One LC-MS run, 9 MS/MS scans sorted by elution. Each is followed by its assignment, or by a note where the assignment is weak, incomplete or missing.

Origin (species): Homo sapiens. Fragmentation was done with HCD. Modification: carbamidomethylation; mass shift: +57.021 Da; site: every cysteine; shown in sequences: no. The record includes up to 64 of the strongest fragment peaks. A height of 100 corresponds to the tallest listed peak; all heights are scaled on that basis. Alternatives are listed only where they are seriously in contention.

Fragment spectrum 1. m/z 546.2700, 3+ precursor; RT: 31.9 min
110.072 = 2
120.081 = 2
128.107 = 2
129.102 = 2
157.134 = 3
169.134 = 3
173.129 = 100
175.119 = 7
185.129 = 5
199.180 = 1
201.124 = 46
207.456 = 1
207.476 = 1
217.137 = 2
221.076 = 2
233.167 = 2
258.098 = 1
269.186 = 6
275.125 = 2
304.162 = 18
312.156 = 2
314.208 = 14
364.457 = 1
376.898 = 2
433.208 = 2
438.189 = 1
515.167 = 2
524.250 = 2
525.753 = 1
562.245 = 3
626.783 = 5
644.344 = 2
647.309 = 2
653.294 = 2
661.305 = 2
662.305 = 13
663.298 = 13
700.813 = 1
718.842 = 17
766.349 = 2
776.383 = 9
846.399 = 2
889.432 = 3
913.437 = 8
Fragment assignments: immonium H = 110.072; internal LA-CO = 157.134; a2 = 173.129; y1 = 175.119; internal LA = 185.129; b2 = 201.124; internal HH = 275.125; y2 = 304.162; b3 = 314.208; y3 = 433.208; y8++ = 525.753; y4 = 562.245; y10++ = 626.783; y11-H2O++ = 653.294; y11++ = 662.305; y5 = 663.298; y12++ = 718.842; y6 = 776.383; y7 = 913.437
Hits:
* SLLASDHHLTEEER (99%)
Protein: Trafficking protein particle complex subunit 10 (TRAPPC10, P48553)

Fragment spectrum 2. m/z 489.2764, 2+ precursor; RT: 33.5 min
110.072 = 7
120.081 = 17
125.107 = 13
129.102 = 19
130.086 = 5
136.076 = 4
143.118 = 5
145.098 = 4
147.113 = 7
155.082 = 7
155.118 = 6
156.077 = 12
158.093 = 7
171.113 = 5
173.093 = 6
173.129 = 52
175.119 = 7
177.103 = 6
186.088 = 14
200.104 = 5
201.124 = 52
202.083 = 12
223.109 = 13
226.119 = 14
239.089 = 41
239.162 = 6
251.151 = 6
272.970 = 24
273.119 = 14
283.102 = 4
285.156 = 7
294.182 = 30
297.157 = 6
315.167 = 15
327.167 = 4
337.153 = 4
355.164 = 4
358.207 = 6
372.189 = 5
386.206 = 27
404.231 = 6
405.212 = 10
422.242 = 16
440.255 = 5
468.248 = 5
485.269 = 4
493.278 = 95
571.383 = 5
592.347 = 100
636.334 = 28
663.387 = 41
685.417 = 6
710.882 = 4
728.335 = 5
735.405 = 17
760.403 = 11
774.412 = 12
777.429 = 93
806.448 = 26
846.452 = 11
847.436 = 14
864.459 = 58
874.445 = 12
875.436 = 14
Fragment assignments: immonium F = 120.081; y1-H2O = 129.102; y1-NH3 = 130.086; internal AV-CO = 143.118; y1 = 147.113; internal NA-CO = 158.093; internal AV = 171.113; a2 = 173.129; internal NA = 186.088; internal AQ = 200.104; b2 = 201.124; internal SN = 202.083; internal SNA = 273.119; internal NAV = 285.156; y2 = 294.182; b3-H2O = 297.157; b3 = 315.167; a4 = 358.207; internal SNAV = 372.189; b4 = 386.206; y3-H2O = 404.231; y3-NH3 = 405.212; y3 = 422.242; b5-NH3 = 468.248; b5 = 485.269; y4 = 493.278; y5 = 592.347; y6 = 663.387; y7-NH3 = 760.403; y7 = 777.429; y8-H2O = 846.452; y8-NH3 = 847.436; y8 = 864.459
Hits:
* LSNAVAQFK (99%)
Protein: Trafficking protein particle complex subunit 11 (TRAPPC11, Q7Z392)

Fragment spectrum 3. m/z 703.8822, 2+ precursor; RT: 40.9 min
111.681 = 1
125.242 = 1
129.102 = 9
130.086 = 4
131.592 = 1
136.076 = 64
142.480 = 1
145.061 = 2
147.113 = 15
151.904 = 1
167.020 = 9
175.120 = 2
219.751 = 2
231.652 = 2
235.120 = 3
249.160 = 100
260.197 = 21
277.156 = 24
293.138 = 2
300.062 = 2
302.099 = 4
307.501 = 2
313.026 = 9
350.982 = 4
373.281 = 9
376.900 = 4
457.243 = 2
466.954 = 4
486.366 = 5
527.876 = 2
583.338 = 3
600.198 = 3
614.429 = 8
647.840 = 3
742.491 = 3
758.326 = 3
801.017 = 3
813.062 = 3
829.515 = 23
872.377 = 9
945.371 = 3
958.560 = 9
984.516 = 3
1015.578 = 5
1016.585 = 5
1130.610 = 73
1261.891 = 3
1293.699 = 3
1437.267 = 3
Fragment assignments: y1-H2O = 129.102; y1-NH3 = 130.086; immonium Y = 136.076; y1 = 147.113; a2 = 249.160; y2 = 260.197; b2 = 277.156; internal N[Deamidated]GE = 302.099; y3 = 373.281; internal SQQL = 457.243; y4 = 486.366; y5 = 614.429; y6 = 742.491; y7 = 829.515; y8 = 958.560; y9 = 1015.578; y9 iso1 = 1016.585; y10 = 1130.610
Hits:
* LYN[Deamidated]GESQQLIIK (99%)
Protein: Trafficking protein particle complex subunit 9 (TRAPPC9, Q96Q05)

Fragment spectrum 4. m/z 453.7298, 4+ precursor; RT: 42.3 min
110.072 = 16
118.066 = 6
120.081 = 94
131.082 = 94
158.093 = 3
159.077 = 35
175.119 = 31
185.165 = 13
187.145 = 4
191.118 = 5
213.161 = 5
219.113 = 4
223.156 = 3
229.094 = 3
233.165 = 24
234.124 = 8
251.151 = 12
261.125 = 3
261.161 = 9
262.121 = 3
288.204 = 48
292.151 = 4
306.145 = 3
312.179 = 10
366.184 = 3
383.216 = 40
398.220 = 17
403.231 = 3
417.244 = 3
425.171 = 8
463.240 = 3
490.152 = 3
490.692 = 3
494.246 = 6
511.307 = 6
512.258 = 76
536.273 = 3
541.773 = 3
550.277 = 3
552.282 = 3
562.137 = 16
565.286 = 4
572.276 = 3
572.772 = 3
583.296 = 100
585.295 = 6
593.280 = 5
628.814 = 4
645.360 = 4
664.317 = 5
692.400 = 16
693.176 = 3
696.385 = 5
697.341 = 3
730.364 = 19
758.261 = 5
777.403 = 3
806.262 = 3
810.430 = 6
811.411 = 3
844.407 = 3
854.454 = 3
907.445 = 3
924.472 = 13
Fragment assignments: immonium H = 110.072; immonium F = 120.081; a2 = 131.082; y1-NH3 = 158.093; b2 = 159.077; y1 = 175.119; internal AF-CO = 191.118; internal AF = 219.113; internal LH-CO = 223.156; internal NN = 229.094; internal FL-CO = 233.165; internal NF-CO = 234.124; internal LH = 251.151; internal FL = 261.161; internal NF = 262.121; y5++ = 292.151; b3 = 306.145; y2 = 312.179; y3 = 383.216; internal FLH = 398.220; y4-H2O = 494.246; internal FLHL = 511.307; y4 = 512.258; b10++ = 541.773; y5-H2O = 565.286; y5 = 583.296; y11++ = 628.814; y12++ = 697.341; y6 = 730.364; y7 = 844.407; b8 = 854.454
Hits:
* SAFLHLGQNNFAEAHR (99%)
Protein: Trafficking protein particle complex subunit 12 (TRAPPC12, Q8WVT3)

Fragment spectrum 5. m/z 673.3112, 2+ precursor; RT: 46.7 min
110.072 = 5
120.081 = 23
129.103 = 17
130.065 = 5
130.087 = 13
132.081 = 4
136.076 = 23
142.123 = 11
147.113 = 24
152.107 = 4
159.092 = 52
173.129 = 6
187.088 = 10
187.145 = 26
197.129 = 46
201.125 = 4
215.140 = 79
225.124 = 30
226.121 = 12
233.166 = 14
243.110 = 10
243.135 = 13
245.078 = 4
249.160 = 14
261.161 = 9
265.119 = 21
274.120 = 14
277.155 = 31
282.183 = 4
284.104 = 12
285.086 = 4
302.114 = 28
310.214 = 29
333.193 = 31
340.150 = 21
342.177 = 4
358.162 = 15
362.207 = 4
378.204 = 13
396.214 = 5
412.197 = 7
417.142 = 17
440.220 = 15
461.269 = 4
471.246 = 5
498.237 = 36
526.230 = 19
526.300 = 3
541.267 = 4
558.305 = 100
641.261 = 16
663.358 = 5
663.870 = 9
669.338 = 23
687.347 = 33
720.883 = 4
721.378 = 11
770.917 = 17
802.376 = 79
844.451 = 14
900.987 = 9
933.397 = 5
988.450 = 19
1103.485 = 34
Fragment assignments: y1-H2O = 129.103; y1-NH3 = 130.087; y1 = 147.113; immonium W = 159.092; a2 = 215.140; b2-H2O = 225.124; internal PQ = 226.121; b2 = 243.135; internal DE = 245.078; internal DW-CO = 274.120; internal DW = 302.114; y2 = 333.193; b3-H2O = 340.150; b3 = 358.162; internal PQW = 412.197; internal DWD = 417.142; b4-H2O = 526.230; y4 = 558.305; b5-H2O = 641.261; y5-H2O = 669.338; y5 = 687.347; y6 = 802.376; y7 = 988.450; y8 = 1103.485
Hits:
* ELDWDEPQWK (99%)
Protein: Trafficking protein particle complex subunit 11 (TRAPPC11, Q7Z392)

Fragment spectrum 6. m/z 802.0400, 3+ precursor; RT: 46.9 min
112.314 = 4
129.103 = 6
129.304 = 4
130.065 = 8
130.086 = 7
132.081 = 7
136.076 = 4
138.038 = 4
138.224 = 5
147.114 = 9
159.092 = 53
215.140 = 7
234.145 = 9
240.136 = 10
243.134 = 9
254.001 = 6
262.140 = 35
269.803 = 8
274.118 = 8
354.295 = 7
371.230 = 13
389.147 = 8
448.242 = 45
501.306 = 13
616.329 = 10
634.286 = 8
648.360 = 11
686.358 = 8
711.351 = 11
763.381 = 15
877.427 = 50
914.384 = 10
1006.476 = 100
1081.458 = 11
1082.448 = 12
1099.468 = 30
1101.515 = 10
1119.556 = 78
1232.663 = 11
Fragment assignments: y1-H2O = 129.103; y1-NH3 = 130.086; y1 = 147.114; immonium W = 159.092; internal IE-CO = 215.140; internal IE = 243.134; y2 = 262.140; internal SW = 274.118; internal DSW = 389.147; y4 = 448.242; y6 = 648.360; b7 = 711.351; y7 = 763.381; y8 = 877.427; y9 = 1006.476; b11-H2O = 1081.458; b11-NH3 = 1082.448; b11 = 1099.468; y10 = 1119.556
Hits:
* SAHSSQLDADSWIENDSLSVDK (90%)
Protein: Trafficking protein particle complex subunit 10 (TRAPPC10, P48553)

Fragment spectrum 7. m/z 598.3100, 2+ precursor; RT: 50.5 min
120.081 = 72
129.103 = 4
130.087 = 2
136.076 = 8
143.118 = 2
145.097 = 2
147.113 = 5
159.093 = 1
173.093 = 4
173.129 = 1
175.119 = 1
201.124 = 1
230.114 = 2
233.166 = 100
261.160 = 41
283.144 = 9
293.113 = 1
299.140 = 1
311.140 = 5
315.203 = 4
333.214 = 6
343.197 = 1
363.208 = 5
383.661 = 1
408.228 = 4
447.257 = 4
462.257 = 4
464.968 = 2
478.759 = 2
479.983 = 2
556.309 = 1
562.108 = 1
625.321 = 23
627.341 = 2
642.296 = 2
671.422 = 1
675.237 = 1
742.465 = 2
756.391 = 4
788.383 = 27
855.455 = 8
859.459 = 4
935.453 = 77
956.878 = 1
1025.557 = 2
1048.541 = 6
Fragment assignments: immonium F = 120.081; y1-H2O = 129.103; y1-NH3 = 130.087; immonium Y = 136.076; y1 = 147.113; a2 = 233.166; b2 = 261.160; internal FY-CO = 283.144; internal YE = 293.113; internal FY = 311.140; y3-H2O = 315.203; y3 = 333.214; b3 = 408.228; y4 = 462.257; y5 = 625.321; y6 = 788.383; y7 = 935.453; y8 = 1048.541
Hits:
* FLFYYESVK (90%)
Protein: Trafficking protein particle complex subunit 8 (TRAPPC8, Q9Y2L5)

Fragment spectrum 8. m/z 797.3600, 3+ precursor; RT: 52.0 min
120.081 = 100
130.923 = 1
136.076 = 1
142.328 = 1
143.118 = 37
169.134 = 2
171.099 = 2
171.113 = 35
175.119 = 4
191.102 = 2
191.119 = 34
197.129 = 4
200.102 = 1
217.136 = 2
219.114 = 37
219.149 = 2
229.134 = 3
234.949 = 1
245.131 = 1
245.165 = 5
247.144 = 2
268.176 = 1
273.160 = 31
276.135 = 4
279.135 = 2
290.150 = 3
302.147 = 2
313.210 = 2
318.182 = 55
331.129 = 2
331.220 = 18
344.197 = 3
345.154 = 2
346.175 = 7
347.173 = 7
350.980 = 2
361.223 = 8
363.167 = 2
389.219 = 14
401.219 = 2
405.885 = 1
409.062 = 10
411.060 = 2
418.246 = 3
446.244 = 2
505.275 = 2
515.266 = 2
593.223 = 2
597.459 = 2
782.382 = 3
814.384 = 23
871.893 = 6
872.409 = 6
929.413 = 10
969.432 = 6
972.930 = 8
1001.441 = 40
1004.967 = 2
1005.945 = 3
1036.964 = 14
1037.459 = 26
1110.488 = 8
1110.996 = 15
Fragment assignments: immonium F = 120.081; a2 = 143.118; b2 = 171.113; y1 = 175.119; internal FA-CO = 191.119; internal PF-CO = 217.136; internal FA = 219.114; internal VF-CO = 219.149; internal PF = 245.131; internal VF = 247.144; internal FAG = 276.135; y2-H2O = 313.210; b3 = 318.182; internal AGSD = 331.129; y2 = 331.220; y5-NH3++ = 345.154; a4 = 361.223; internal FAGS = 363.167; b4 = 389.219; a5 = 418.246; b5 = 446.244; b6-H2O = 515.266; y14-CH4SO++ = 782.382; y14++ = 814.384; y15++ = 871.893; y16++ = 929.413; y17++ = 972.930; y18++ = 1001.441; y19++ = 1036.964; y19++ iso1 = 1037.459; y20++ = 1110.488; y20++ iso1 = 1110.996
Hits:
* AVFAGSDDPFATALSM[Oxidation]SEMDRR (65%)
* AVFAGSDDPFATALSMSEM[Oxidation]DRR (25%)
Same sequence; the site is what is uncertain.
Protein: Trafficking protein particle complex subunit 12 (TRAPPC12, Q8WVT3)

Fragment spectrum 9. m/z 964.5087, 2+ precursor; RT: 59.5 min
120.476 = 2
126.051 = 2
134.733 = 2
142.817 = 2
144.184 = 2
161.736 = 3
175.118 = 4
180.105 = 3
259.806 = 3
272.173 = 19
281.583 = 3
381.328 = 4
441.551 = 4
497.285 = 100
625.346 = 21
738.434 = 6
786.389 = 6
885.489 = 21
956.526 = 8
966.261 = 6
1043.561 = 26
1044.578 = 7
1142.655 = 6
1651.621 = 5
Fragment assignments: y1 = 175.118; y2 = 272.173; y5 = 497.285; y6 = 625.346; y7 = 738.434; b9 = 786.389; y8 = 885.489; y9 = 956.526; y10 = 1043.561
Hits:
* AAGALEMAAVSAFLQPGAPR (90%)
Protein: Trafficking protein particle complex subunit 8 (TRAPPC8, Q9Y2L5)